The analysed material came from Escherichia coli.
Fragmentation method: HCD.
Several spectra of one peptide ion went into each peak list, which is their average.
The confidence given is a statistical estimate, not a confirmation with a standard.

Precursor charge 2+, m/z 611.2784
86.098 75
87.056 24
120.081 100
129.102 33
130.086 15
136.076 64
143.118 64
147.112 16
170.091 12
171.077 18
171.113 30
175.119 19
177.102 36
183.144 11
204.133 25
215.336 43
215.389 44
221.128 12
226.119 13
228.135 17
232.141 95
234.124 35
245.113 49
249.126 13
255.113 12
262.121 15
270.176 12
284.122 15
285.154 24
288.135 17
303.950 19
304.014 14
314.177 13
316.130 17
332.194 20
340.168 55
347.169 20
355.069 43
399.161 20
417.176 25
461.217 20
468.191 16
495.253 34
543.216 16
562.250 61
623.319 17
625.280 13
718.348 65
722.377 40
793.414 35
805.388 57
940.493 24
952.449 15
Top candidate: E[Glu->pyro-Glu]GFTSGVTNN[Deamidated]GR
P(correct): 0.98
PTMs: cyclisation to pyroglutamate on E1 and deamidation on N10
Elemental formula: C50H76N16O20
From protein: Outer membrane porin C (ompC, P06996)
Marked peaks:
87.06 Imm-N
120.08 Imm-F
175.12 y1
232.14 y2
288.14 a3
316.13 b3
347.17 y3
399.16 b4-H2O
417.18 b4
461.22 y4
543.22 b6-H2O
562.25 y5
718.35 y7
805.39 y8